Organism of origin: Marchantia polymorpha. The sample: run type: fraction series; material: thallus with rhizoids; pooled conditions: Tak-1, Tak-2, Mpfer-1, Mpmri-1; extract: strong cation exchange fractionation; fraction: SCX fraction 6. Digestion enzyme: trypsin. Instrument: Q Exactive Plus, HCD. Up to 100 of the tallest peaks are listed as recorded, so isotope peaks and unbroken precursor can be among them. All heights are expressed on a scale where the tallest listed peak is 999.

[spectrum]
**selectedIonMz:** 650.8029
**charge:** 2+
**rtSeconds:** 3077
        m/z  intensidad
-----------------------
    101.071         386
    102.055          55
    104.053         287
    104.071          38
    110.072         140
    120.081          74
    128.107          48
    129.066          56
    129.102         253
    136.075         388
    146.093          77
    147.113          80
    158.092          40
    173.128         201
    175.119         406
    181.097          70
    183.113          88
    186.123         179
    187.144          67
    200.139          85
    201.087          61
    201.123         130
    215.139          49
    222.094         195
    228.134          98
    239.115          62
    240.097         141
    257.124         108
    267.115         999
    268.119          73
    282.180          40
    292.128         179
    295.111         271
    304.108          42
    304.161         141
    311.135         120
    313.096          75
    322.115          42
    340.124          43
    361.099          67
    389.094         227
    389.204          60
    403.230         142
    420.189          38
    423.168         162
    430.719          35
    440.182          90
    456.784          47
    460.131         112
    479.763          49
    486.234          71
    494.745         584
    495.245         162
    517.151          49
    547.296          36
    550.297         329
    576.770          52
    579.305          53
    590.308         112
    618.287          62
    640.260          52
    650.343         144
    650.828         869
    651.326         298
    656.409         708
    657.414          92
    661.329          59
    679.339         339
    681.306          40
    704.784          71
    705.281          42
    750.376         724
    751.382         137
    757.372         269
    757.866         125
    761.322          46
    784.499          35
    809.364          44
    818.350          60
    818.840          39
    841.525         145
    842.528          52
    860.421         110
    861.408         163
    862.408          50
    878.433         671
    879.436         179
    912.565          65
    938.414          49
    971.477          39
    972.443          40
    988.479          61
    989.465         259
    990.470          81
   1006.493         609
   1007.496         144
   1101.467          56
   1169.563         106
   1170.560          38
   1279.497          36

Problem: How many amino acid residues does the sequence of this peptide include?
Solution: 10 residues long.

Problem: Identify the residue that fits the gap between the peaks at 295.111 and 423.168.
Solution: For a gap of 128.057, the match is glutamine (Q), with residue mass 128.059.

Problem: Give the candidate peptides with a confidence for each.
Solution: MYQQAEFVER
Certainty: 99%

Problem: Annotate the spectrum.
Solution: Q immonium 101.071, E immonium 102.055, M immonium 104.053, F immonium 120.081, Y immonium 136.075, y1-NH3 158.092, y1 175.119, AE internal 201.087, QQ internal 257.124, a2 267.115, a2 isotope 268.119, YQ internal 292.128, b2 295.111, y2 304.161, y3 403.230, YQQ internal 420.189, b3 423.168, y7-H2O 2+ 430.719, y8-H2O 2+ 494.745, y8-H2O 2+ isotope 495.245, y4 550.297, y9-NH3 2+ 576.770, y5-H2O 661.329, y5 679.339, y6 750.376, y6 isotope 751.382, y7-H2O 860.421, y7-NH3 861.408, y7-NH3 isotope 862.408, y7 878.433, y7 isotope 879.436, y8-H2O 988.479, y8-NH3 989.465, y8-NH3 isotope 990.470, y8 1006.493, y8 isotope 1007.496, y9 1169.563, y9 isotope 1170.560